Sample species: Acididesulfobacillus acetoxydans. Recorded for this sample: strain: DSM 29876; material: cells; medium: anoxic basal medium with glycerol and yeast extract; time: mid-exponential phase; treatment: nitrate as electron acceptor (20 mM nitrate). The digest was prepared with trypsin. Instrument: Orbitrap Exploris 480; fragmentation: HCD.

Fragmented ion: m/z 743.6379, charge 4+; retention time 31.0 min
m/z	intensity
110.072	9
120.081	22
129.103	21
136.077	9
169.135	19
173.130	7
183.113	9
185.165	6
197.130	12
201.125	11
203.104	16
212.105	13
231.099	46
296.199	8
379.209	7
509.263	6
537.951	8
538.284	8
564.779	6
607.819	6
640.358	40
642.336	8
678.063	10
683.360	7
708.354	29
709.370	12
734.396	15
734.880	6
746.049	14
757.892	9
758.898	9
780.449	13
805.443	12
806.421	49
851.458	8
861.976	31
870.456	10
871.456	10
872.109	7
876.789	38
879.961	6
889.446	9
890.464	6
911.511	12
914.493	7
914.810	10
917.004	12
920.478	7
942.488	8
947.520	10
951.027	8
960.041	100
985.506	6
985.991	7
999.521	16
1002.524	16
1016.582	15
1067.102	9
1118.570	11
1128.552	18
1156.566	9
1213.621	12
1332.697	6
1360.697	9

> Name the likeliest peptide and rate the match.
TEIPYREIPNFPVSTVEGHAGQAVFGR - 99%

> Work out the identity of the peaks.
immonium H 110.072; immonium F 120.081; immonium Y 136.077; internal-PV-CO 169.135; internal-TV-CO 173.130; internal-TV-H2O 183.113; internal-PV 197.130; internal-TV 201.125; a2 203.104; internal-PN 212.105; b2 231.099; y3 379.209; y16 3+ 537.951; y16 3+ iso1 538.284; y11 2+ 564.779; y14 2+ 708.354; y7 734.396; y15 2+ 757.892; y8 805.443; y16 2+ 806.421; y17-NH3 2+ 871.456; y24 3+ 876.789; y17 2+ 879.961; b7 889.446; y25 3+ 914.493; y9 942.488; y19 2+ 985.506; y10 999.521; b8 1002.524; y11 1128.552; b10 1213.621; a11 1332.697; b11 1360.697

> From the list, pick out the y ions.
y3, y7, y8, y9, y10, y11, y14, y15, y16, y17, y19, y24 and y25.

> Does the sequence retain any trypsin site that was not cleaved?
The count is 1, after R6.

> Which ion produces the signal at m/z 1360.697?
m/z: 1360.697 | Ion: b11 | Description: the first 11 residues (TEIPYREIPNF), charge 1+

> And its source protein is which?
Purine nucleoside phosphorylase (DEACI_2543, A0A8S0W8U4), residues 50 to 76.